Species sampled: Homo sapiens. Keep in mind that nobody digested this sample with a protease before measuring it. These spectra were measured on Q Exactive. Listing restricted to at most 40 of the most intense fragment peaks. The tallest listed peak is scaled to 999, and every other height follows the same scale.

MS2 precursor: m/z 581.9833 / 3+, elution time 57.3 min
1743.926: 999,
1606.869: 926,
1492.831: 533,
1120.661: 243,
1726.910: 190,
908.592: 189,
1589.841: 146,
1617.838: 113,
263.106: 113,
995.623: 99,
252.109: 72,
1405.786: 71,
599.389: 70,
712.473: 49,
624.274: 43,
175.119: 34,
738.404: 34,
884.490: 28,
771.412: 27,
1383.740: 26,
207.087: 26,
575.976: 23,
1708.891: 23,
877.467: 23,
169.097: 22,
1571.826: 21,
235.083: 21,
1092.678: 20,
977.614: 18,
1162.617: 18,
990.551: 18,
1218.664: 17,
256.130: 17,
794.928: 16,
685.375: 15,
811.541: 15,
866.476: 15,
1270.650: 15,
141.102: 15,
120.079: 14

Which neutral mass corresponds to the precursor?
The neutral mass is 1742.928 Da, from (m/z − 1.00728) × 3.

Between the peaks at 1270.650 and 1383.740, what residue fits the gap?
gap=113.090; residue=leucine or isoleucine (L/I); residue mass=113.084

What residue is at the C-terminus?
R = arginine.

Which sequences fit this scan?
1) HNSGIDLLRTYLWR 0.99

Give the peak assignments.
175.119: y1+; 235.083: b2-NH3+; 252.109: b2+; 575.976: parent-H2O+++; 624.274: b6+; 794.928: y13-H2O++; 877.467: y6-NH3+; 990.551: y7-NH3+; 1120.661: y8+; 1218.664: y9-NH3+; 1270.650: b11+; 1383.740: b12+; 1405.786: y11+; 1492.831: y12+; 1589.841: y13-NH3+; 1606.869: y13+; 1743.926: parent+
Looks chimeric with: APSPVIPRLTL/2 at m/z 582.36, with 169.097: b2+; 256.130: b3+; 599.389: y5+; 712.473: y6+; 811.541: y7+; 908.592: y8+; 995.623: y9+; 1092.678: y10+